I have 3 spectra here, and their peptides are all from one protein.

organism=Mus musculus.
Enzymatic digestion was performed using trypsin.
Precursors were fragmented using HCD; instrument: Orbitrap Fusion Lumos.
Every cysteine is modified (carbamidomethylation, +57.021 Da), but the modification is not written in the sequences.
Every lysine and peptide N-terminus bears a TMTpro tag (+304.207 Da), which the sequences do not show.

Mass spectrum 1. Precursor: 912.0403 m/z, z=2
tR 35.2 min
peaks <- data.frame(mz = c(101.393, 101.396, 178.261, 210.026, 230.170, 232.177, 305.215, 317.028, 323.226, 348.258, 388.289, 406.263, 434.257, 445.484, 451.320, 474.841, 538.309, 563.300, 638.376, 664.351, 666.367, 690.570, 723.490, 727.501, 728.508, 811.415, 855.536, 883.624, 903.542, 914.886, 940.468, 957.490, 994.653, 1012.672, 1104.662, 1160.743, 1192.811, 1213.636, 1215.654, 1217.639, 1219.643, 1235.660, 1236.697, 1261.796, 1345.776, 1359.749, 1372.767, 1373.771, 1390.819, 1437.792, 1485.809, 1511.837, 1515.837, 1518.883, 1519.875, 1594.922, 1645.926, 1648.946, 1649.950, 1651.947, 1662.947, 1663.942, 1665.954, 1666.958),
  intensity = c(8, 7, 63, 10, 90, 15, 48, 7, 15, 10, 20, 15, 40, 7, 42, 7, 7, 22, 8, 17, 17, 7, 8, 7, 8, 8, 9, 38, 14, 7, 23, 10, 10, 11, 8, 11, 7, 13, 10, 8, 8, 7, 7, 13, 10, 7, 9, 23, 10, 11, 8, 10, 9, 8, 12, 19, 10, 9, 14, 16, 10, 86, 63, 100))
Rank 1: EETFEKK, probability 99%
Assigned peaks:
451.320: y1
883.624: y2
1012.672: y3
434.257: b1
563.300: b2
664.351: b3
811.415: b4
940.468: b5
1372.767: b6
994.653: y3-H2O
406.263: a1
903.542: parent-NH3++
305.215: tag ion

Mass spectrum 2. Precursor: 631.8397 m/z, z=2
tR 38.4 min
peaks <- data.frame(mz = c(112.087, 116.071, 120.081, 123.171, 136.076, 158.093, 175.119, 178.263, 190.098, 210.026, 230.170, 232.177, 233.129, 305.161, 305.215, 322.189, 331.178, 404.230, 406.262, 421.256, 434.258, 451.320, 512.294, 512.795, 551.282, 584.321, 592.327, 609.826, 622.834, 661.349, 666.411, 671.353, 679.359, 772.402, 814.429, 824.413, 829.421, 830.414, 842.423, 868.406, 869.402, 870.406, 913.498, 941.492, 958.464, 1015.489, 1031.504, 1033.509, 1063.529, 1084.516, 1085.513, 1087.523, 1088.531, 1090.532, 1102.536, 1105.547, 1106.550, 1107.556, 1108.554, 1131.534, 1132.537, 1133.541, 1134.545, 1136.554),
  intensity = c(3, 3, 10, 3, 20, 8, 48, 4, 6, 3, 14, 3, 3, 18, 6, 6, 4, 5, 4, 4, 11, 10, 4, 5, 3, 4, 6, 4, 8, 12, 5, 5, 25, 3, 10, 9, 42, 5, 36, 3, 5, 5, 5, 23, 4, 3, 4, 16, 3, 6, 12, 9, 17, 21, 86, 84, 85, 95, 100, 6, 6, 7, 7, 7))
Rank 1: EGTSYVFR, probability 99%
Assigned peaks:
175.119: y1
322.189: y2
421.256: y3
584.321: y4
671.353: y5
772.402: y6
829.421: y7
434.258: b1
592.327: b3
679.359: b4
842.423: b5
941.492: b6
158.093: y1-NH3
305.161: y2-NH3
404.230: y3-NH3
661.349: b4-H2O
824.413: b5-H2O
406.262: a1
814.429: a5
913.498: a6
622.834: parent-H2O++
112.087: immonium R-NH3
120.081: immonium F
136.076: immonium Y
305.215: tag ion

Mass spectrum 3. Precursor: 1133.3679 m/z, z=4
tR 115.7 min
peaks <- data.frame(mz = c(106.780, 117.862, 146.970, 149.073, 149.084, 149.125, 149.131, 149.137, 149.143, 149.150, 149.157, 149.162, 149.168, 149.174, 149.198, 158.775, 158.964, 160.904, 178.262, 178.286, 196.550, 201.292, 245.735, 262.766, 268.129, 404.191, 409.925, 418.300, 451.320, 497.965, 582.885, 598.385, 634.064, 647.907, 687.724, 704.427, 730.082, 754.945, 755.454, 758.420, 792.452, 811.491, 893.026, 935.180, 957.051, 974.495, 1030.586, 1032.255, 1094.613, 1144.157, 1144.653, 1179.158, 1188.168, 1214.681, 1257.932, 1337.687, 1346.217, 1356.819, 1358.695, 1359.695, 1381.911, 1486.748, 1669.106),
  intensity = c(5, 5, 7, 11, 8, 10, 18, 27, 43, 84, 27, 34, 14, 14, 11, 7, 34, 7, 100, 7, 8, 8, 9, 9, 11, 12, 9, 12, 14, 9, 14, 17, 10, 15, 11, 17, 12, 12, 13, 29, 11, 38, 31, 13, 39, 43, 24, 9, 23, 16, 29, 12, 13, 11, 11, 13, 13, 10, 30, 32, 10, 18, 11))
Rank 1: ISNLKENTLYQFQVSAMNIAGLGAPSTVSECFK, probability 99%
Assigned peaks:
451.320: y1
598.385: y2
758.420: y3
974.495: y5
1358.695: y9
1486.748: y11
418.300: b1
582.885: b5++
704.427: b7++
754.945: b8++
811.491: b9++
893.026: b10++
957.051: b11++
1030.586: b12++
1094.613: b13++
1144.157: b14++
1179.158: b15-NH3++
1214.681: b16-NH3++
404.191: int QFQ
755.454: b8++ M+1
1144.653: b14++ M+1
1359.695: y9 M+1

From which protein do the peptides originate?
Myomesin-1 (Myom1, Q62234).